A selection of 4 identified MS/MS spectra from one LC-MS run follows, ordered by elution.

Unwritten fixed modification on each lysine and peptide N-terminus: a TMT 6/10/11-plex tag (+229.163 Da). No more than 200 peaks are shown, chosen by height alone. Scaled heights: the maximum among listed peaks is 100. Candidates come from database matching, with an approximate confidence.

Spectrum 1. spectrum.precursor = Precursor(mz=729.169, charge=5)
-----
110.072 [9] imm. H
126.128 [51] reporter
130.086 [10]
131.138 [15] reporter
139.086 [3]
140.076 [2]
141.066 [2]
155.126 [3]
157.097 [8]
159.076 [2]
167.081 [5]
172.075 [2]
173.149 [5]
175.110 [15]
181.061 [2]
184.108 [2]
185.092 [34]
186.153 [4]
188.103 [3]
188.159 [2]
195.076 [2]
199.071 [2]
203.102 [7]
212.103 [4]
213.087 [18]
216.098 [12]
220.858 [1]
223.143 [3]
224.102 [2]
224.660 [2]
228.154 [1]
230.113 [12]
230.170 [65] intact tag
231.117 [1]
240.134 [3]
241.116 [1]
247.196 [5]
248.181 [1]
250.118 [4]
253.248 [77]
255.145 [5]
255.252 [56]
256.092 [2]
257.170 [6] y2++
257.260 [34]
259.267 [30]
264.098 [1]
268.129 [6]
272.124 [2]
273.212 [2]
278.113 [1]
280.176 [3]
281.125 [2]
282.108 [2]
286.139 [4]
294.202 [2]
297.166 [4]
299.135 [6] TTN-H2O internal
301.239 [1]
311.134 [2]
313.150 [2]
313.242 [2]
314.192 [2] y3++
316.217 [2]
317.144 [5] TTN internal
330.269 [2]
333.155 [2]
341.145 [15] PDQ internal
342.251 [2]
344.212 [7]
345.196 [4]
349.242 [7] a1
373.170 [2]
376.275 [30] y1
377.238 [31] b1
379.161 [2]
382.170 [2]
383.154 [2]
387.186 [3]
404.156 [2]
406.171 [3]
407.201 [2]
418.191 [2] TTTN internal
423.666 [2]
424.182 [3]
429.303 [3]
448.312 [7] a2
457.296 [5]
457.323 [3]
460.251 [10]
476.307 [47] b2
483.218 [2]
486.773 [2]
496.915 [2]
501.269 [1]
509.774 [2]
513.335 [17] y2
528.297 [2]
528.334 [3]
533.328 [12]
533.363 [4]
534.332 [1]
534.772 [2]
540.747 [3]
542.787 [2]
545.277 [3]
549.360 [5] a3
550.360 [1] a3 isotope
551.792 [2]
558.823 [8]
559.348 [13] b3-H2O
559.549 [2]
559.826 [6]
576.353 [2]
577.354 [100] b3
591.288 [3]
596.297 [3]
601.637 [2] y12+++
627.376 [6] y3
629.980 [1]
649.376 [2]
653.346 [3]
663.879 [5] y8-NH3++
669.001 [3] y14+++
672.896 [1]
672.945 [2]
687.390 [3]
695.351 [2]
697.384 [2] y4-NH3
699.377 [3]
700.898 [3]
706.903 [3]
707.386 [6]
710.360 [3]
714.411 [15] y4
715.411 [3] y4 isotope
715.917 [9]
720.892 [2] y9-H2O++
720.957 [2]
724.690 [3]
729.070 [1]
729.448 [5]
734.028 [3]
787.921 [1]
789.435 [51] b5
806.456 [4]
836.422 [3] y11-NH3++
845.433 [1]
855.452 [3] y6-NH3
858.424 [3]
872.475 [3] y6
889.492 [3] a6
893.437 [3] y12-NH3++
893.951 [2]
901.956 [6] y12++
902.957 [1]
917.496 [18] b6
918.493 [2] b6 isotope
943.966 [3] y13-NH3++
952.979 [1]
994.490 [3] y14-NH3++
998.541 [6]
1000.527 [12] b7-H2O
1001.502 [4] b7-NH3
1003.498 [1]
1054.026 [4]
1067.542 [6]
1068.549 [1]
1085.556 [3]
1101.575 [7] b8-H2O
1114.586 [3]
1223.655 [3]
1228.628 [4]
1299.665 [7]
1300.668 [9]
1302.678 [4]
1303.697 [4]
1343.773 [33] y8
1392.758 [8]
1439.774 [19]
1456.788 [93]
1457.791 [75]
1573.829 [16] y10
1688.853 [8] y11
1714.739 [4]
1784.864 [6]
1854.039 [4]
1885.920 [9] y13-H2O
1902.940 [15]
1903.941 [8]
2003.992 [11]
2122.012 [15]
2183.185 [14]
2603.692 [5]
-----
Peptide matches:
  FVTPDQTTTTNTTTTNDDDKNGTSNHK: 99%
Monoisotopic mass: 3640.8061 Da
Bond coverage: 15 of 26
Stretches of unproven order: P4-D5, T7-T13, K20-N21, G22-T23

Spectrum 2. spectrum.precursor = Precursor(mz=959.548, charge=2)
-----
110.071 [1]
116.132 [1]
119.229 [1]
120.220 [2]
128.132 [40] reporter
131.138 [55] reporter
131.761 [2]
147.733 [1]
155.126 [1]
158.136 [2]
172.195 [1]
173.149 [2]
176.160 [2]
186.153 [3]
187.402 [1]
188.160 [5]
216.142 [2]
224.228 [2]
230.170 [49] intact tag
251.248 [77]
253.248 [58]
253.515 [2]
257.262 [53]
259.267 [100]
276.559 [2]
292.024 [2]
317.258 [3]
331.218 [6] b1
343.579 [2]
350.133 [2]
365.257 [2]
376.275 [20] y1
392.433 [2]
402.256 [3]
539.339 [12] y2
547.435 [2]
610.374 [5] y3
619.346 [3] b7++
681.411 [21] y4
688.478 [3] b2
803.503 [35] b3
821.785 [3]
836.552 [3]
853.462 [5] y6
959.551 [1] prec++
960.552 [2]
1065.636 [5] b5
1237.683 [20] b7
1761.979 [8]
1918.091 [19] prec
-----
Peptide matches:
  TKDYVGDAAYK: 99%
Monoisotopic mass: 1917.0816 Da
Bond coverage: 8 of 10
Stretches of unproven order: Y4-V5, G6-D7

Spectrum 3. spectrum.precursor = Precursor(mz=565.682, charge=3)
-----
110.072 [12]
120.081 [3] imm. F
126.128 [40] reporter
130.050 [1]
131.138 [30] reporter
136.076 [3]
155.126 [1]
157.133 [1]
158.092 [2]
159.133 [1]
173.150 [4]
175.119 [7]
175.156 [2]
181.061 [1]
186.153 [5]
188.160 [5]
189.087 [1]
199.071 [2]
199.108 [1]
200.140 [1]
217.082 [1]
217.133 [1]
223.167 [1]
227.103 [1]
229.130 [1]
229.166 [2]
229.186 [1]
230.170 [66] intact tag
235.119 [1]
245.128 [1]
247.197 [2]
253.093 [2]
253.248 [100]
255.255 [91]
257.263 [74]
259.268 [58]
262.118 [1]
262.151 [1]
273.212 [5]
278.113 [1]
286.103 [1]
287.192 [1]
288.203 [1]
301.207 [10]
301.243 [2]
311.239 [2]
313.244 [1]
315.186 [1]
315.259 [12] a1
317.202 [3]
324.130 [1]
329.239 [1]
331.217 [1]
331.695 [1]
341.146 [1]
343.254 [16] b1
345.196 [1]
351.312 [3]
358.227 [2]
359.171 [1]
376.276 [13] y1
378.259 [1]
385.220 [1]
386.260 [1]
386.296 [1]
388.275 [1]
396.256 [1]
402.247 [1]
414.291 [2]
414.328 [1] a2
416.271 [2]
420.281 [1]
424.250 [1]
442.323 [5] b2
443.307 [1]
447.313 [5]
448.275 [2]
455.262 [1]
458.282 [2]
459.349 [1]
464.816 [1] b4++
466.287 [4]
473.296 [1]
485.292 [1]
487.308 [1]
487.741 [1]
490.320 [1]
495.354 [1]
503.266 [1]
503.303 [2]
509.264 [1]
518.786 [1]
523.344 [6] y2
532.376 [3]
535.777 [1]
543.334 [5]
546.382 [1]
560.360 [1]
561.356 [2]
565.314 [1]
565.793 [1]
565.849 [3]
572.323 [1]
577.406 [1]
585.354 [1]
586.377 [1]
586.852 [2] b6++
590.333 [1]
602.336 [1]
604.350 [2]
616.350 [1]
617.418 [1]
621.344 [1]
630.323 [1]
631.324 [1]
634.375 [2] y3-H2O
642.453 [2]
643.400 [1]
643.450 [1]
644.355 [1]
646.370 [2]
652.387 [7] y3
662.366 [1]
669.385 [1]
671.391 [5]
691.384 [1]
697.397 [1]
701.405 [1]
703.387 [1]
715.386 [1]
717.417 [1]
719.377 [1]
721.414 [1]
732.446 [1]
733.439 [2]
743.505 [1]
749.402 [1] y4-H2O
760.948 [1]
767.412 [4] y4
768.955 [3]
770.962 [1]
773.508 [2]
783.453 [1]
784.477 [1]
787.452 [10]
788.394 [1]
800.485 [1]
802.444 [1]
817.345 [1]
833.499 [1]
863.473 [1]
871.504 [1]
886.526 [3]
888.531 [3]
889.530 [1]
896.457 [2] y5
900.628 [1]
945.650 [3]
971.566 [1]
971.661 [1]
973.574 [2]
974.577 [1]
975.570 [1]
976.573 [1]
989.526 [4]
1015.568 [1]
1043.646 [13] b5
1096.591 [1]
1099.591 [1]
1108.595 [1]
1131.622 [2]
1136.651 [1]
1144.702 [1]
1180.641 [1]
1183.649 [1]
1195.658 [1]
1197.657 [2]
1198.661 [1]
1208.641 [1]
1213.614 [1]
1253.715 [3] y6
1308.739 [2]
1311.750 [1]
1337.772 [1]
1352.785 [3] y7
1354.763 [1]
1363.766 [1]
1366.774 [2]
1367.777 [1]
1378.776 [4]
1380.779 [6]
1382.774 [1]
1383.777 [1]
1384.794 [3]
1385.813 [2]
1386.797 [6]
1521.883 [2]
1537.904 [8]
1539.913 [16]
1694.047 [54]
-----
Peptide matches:
  LVKEDEFK: 90%
Monoisotopic mass: 1694.0223 Da
Bond coverage: 7 of 7
Stretches of unproven order: none

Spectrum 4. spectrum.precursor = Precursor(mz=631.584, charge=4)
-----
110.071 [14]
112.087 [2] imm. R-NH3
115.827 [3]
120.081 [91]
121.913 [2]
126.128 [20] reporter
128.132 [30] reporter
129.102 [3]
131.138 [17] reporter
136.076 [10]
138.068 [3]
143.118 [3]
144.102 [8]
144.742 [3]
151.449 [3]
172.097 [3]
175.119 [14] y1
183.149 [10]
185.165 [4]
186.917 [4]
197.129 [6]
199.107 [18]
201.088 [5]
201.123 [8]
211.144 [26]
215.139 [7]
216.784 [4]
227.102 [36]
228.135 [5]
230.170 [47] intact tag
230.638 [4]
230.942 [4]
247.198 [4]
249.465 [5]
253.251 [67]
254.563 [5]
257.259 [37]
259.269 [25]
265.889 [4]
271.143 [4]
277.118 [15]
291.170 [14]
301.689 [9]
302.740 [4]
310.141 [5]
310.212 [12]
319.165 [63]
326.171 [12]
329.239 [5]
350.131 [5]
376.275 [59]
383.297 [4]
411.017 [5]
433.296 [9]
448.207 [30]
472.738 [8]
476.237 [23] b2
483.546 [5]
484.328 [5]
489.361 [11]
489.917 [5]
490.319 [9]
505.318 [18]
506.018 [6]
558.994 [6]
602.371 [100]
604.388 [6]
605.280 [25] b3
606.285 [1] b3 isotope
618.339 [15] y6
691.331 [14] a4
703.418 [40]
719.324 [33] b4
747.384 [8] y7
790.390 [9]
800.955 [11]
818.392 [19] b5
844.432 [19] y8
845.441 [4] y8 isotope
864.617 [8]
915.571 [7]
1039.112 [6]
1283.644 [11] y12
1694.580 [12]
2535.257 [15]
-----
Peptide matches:
  MDENVPLVIPEVNPEAMAGIR: 90%
Monoisotopic mass: 2522.3076 Da
Bond coverage: 9 of 20
Stretches of unproven order: M1-D2, P6-I9, P10-N13, A16-I20

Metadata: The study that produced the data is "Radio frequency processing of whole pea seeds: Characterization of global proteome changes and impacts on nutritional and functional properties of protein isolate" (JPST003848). Species of origin: Lathyrus oleraceus subsp. oleraceus. Recorded for this sample: material: seed protein isolate. Proteins were digested with trypsin. Instrument used: Q Exactive.